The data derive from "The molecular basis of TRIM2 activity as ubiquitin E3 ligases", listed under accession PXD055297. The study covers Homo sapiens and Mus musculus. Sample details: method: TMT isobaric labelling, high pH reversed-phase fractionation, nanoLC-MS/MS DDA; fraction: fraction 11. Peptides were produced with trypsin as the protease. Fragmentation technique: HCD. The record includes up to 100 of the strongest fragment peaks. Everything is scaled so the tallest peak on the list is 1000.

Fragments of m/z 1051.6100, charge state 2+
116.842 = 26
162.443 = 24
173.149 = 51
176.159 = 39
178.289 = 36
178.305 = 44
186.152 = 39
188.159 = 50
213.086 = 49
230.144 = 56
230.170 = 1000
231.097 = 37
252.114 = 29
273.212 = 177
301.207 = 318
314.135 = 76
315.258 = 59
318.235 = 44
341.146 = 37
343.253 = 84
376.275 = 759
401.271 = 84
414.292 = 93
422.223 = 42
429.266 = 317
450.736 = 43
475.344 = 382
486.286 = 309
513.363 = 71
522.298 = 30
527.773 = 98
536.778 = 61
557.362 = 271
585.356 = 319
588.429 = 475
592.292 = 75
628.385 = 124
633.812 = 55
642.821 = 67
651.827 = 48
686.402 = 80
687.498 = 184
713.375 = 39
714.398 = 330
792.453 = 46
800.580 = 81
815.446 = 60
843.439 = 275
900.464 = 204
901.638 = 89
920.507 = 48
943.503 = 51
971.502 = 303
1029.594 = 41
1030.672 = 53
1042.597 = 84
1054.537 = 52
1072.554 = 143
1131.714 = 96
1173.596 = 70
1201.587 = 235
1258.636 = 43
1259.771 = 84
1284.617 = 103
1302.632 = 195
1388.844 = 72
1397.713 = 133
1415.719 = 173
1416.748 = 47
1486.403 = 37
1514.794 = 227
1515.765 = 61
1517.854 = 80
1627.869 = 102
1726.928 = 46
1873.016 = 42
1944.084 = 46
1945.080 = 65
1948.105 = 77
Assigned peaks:
m/z 376.275: y1+ +K(+229.16)
m/z 475.344: y2+ +V
m/z 588.429: y3+ +L
m/z 687.498: y4+ +V
m/z 800.580: y5+ +L
m/z 901.638: y6+ +T
m/z 1030.672: y7+ +E
m/z 1131.714: y8+ +T
m/z 1259.771: y10+ +GA
m/z 1517.854: y12+ +EE
m/z 301.207: b1+ +(+229.16)-A
m/z 429.266: b2+ +Q
m/z 486.286: b3+ +G
m/z 585.356: b4+ +V
m/z 714.398: b5+ +E
m/z 843.439: b6+ +E
m/z 900.464: b7+ +G
m/z 971.502: b8+ +A
m/z 1072.554: b9+ +T
m/z 1201.587: b10+ +E
m/z 1302.632: b11+ +T
m/z 1415.719: b12+ +L
m/z 1514.794: b13+ +V
m/z 1627.869: b14+ +L
m/z 1726.928: b15+ +V
m/z 557.362: y8-H2O++
m/z 686.402: y11-NH3++
m/z 1054.537: b9-H2O+
m/z 1284.617: b11-H2O+
m/z 1397.713: b12-H2O+
m/z 273.212: a1+
m/z 401.271: a2+
m/z 815.446: a6+
m/z 943.503: a8+
m/z 1173.596: a10+
m/z 1042.597: precursor-H2O++
m/z 213.086: TE-H2O internal
m/z 231.097: TE internal
m/z 230.170: intact tag
Peptide candidates:
1. (+229.16)-AQGVEEGATETLVLVK(+229.16), 99%
Modified residues: a TMT 6/10/11-plex tag on the N-terminus and a TMT 6/10/11-plex tag on K16 | Molecular formula: C87[13C]8H162N20[15N]2O30 | Precursor mass error: +0.9 ppm | Matched intensity: 79% | Backbone bonds with an ion: 15 of 15 | Residues whose order the peaks leave open: none